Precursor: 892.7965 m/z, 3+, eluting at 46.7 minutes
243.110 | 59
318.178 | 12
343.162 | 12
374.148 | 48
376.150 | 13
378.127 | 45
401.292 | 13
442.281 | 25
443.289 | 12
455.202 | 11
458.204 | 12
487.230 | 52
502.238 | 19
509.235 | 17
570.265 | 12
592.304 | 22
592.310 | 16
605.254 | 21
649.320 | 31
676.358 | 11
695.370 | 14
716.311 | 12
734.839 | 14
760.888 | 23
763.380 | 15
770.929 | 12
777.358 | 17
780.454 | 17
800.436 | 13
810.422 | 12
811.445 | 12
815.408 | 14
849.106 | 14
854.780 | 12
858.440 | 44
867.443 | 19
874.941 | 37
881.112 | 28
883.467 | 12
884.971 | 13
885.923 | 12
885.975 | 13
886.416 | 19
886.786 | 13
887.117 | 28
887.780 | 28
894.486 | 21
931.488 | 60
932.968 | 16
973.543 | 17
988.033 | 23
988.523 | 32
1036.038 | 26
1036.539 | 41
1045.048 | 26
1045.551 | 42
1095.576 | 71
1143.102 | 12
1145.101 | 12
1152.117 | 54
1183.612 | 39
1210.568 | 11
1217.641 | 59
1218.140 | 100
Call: NQMLTNLLEVMSSELTNNKDLIR (99%)
Formula: C112H194N32O39S2
Mass error: +2.0 ppm
Bond coverage: 13 of 22
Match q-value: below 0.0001
Observed mass: 2675.368 Da
Order not shown by the fragments: S12-L15, T16-D20, L21-R23
Ion assignments:
243.110  b2+
374.148  b3+
401.292  y3+
487.230  b4+
570.265  b5-H2O+
695.370  y12++
760.888  y13++
810.422  y14++
815.408  b7+
854.780  y22+++
874.941  y15++
886.786  precursor-H2O+++
887.117  precursor-NH3+++
931.488  y16++
973.543  y8+
988.033  y17++
1036.038  y18-H2O++
1036.539  y18-NH3++
1045.048  y18++
1045.551  y18++ 13C
1095.576  y19++
1143.102  y20-H2O++
1152.117  y20++
1217.641  y21++
1218.140  y21++ 13C

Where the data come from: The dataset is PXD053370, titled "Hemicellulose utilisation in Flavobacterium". The sample derives from Flavobacterium sp. F52. Sample details: strain: DSM2064 (UW101); material: whole cells; medium: minimal A medium with xyloglucan. The sample was digested using trypsin. The experiment used Orbitrap Fusion as its mass spectrometer.